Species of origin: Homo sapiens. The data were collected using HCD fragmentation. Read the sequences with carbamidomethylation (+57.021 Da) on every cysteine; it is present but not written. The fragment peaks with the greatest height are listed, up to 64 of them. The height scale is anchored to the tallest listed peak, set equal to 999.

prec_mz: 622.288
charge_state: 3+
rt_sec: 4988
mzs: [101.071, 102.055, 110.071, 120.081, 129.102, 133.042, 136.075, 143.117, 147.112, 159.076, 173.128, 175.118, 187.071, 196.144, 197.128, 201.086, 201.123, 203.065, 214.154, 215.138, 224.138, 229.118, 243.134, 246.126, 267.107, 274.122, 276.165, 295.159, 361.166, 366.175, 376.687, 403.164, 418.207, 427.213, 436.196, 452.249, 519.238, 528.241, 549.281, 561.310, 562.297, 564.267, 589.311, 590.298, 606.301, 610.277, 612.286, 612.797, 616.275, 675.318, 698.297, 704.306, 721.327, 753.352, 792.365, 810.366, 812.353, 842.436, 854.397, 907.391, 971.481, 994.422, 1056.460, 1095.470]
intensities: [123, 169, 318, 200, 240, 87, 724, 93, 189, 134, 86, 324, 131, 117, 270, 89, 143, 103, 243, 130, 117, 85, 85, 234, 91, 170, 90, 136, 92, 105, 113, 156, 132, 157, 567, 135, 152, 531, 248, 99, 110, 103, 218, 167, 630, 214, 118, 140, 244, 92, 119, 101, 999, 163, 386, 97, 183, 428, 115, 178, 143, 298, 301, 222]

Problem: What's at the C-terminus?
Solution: It is arginine (R).

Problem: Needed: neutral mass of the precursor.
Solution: With 1.00728 as the proton mass, (m/z − 1.00728) × 3 = 1863.842 Da.

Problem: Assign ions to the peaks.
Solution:
175.118: y(1)
276.165: y(2)
436.196: y(3)
549.281: y(4)
606.301: y(5)
721.327: y(6)
361.166: y(6)^2+
792.365: y(7)
907.391: y(8)
994.422: y(9)
1095.470: y(10)
698.297: y(12)^2+
812.353: y(14)^2+
704.306: y(6)-NH3
224.138: b(2)-H2O
452.249: b(4)-H2O
589.311: b(5)-H2O
295.159: b(5)-H2O^2+
753.352: b(6)-NH3
376.687: b(6)-H2O^2+
854.397: b(7)-NH3
427.213: b(7)-H2O^2+
1056.460: b(9)-NH3
528.241: b(9)-H2O^2+
101.071: a(1)
214.154: a(2)
159.076: internal DA-CO
187.071: internal DA
201.123: internal VE-CO
203.065: internal SD
229.118: internal VE
246.126: internal LC-CO
267.107: internal EH
274.122: internal LC
366.175: internal VEH
102.055: E immonium
110.071: H immonium
133.042: C(cam) immonium
136.075: Y immonium

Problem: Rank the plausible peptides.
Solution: QLVEHYTSDADGLCTR
Conf.: firm, 99%

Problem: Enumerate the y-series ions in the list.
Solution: y1, y2, y3, y4, y5, y6, y7, y8, y9, y10, y12 and y14.

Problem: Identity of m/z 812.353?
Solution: The peak at m/z 812.353 comes from y(14)^2+, that is, the last 14 residues (VEHYTSDADGLCTR), charge 2+.

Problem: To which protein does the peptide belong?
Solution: Tyrosine-protein kinase CSK (CSK, P41240), residues 151 to 166.

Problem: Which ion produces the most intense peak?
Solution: Identity of m/z 721.327: y(6) - the last 6 residues (DGLCTR), charge 1+.